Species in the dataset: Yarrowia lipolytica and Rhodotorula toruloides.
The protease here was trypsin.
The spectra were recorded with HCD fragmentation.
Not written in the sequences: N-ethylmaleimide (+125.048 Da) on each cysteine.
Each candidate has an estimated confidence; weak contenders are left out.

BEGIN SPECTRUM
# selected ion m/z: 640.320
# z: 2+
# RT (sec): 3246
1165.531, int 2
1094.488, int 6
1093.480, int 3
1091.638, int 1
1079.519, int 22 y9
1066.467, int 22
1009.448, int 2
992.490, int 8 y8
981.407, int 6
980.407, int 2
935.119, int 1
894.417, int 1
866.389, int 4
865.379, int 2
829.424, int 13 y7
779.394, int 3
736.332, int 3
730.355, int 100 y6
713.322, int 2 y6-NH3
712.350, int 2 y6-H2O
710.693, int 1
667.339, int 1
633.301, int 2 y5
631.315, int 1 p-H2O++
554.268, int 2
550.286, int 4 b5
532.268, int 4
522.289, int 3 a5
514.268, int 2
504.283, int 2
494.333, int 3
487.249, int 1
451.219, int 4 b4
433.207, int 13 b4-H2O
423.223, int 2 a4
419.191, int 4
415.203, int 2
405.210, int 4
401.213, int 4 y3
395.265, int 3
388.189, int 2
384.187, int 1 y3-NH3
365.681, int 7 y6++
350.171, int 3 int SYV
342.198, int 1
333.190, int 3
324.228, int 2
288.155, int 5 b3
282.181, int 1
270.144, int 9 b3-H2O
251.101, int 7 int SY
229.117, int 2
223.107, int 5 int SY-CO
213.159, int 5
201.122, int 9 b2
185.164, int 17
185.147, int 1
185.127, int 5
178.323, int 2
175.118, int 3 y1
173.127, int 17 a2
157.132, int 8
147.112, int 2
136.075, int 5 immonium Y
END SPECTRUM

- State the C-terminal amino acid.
  Arginine, written R.

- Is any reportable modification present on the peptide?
  No reportable modification.

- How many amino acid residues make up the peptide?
  A total of 11 residues.

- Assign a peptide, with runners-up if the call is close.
  1. SLSYVPTMPER (confidence 0.99)

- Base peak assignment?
  m/z 730.355 = y6; the last 6 residues (PTMPER), charge 1+.

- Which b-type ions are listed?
  b2, b3, b4 and b5.